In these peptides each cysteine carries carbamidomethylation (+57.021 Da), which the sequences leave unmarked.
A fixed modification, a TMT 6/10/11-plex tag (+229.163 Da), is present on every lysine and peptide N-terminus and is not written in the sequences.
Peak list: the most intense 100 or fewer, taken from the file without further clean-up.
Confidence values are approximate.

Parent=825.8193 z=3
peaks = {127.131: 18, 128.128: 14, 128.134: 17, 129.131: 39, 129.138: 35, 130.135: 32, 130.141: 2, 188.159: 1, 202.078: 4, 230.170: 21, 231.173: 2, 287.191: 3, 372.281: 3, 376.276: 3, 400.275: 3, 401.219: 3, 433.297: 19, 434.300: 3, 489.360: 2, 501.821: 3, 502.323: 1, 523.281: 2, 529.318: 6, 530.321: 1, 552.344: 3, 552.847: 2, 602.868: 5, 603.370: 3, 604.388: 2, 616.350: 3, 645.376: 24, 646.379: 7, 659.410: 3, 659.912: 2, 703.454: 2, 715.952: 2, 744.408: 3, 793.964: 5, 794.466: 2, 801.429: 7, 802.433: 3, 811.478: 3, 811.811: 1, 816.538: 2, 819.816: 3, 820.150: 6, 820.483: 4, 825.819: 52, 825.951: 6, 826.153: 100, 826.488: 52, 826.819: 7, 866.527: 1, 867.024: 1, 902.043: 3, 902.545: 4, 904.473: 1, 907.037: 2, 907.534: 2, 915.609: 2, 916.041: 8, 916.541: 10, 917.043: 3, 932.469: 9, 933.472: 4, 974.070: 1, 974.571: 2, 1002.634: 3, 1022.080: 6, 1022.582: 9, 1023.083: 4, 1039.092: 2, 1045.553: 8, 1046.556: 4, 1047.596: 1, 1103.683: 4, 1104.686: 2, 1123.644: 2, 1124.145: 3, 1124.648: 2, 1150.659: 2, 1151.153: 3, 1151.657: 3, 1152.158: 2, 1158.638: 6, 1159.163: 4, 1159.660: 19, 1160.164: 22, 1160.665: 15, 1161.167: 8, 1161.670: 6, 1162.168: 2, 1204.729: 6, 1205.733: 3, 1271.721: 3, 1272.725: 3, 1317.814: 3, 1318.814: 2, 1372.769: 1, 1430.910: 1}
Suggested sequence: GIESQGMLLLTTKPDGK
Certainty: confident
Modified residues: only the fixed ones; Elemental formula: C101[13C]12H194N23[15N]3O32S; Mass error: -1.1 ppm; Bonds covered: 15 of 16
Annotation:
  376.276 y1
  433.297 y2
  645.376 y4
  1002.634 y5
  501.821 y5 2+
  1103.683 y6
  552.344 y6 2+
  1204.729 y7
  602.868 y7 2+
  1317.814 y8
  659.410 y8 2+
  1430.910 y9
  715.952 y9 2+
  866.527 y12 2+
  974.070 y14 2+
  287.191 b1
  400.275 b2
  529.318 b3
  616.350 b4
  744.408 b5
  801.429 b6
  932.469 b7
  1045.553 b8
  1158.638 b9
  1271.721 b10
  1372.769 b11
  916.041 b13 2+
  1022.080 b15 2+
  907.037 b13-H2O 2+
  372.281 a2
  904.473 a7
  819.816 parent-H2O 3+
  820.150 parent-NH3 3+
  825.819 parent 3+
  230.170 whole tag
  127.131 tag reporter
  128.128 tag reporter
  128.134 tag reporter
  129.131 tag reporter
  129.138 tag reporter
  130.135 tag reporter
  130.141 tag reporter
  231.173 whole tag 13C
  434.300 y2 13C
  502.323 y5 2+ 13C
  530.321 b3 13C
  552.847 y6 2+ 13C
  603.370 y7 2+ 13C
  646.379 y4 13C
  659.912 y8 2+ 13C
  802.433 b6 13C
  820.483 parent-NH3 3+ 13C
  826.153 parent 3+ 13C
  826.488 parent 3+ 13C2
  826.819 parent 3+ 13C3
  867.024 y12 2+ 13C
  907.534 b13-H2O 2+ 13C
  916.541 b13 2+ 13C
  917.043 b13 2+ 13C2
  933.472 b7 13C
  974.571 y14 2+ 13C
  1022.582 b15 2+ 13C
  1023.083 b15 2+ 13C2
  1046.556 b8 13C
  1104.686 y6 13C
  1205.733 y7 13C
  1272.725 b10 13C
  1318.814 y8 13C

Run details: The sample analysed here came from Chryseobacterium sp. P567. Experimental condition: strain: WX1; material: cells; time: 24 h; medium: doxycycline degradation medium. The proteins were cleaved with trypsin. MS/MS on Orbitrap Exploris 480, fragmentation by HCD.